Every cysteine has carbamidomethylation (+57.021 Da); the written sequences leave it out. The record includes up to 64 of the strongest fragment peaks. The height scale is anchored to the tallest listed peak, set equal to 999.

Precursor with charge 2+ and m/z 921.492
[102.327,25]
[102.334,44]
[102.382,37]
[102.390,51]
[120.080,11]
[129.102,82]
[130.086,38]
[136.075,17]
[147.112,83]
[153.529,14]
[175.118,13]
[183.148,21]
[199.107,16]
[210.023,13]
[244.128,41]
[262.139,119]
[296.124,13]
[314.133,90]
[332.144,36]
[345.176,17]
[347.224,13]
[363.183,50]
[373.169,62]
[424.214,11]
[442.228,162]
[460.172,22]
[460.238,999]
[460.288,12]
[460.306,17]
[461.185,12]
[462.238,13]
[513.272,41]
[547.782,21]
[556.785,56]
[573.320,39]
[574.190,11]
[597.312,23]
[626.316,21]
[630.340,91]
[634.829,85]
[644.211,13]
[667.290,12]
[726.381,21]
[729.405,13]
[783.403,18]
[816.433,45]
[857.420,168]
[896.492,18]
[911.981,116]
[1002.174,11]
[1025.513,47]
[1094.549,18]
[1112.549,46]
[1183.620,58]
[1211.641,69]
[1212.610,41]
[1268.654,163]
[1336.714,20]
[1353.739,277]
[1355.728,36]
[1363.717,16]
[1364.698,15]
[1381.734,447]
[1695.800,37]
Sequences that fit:
1. RPNTSGLGLESVGIPTDK via the M+1 peak	0.99
Elemental formula: C78H133N23O28; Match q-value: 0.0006; Neutral mass: 1840.969 Da (M+1 peak); Stretches of unproven order: R1-L7
Marked peaks:
147.112: y1 +K
262.139: y2 +D
363.183: y3 +T
460.238: y4 +P
573.320: y5 +I
630.340: y6 +G
729.405: y7 +V
816.433: y8 +S
726.381: b7
783.403: b8 +G
896.492: b9 +L
1025.513: b10 +E
513.272: b10++
1112.549: b11 +S
556.785: b11++
1211.641: b12 +V
1268.654: b13 +G
634.829: b13++
1381.734: b14 +I
129.102: y1-H2O
130.086: y1-NH3
244.128: y2-H2O
345.176: y3-H2O
442.228: y4-H2O
1094.549: b11-H2O
547.782: b11-H2O++
597.312: b12-H2O++
626.316: b13-NH3++
1363.717: b14-H2O
1364.698: b14-NH3
1353.739: a14
911.981: p-H2O++
199.107: PT internal
296.124: PTD-H2O internal
314.133: PTD internal
373.169: ESVG internal

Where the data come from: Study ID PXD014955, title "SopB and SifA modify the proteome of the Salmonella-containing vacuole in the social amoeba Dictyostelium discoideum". Organisms in this study: Dictyostelium discoideum and Salmonella enterica subsp. enterica serovar Typhimurium str. 14028S. Conditions of this sample: fraction: gel slice 5. enzyme=trypsin. Instrument: Q Exactive, HCD.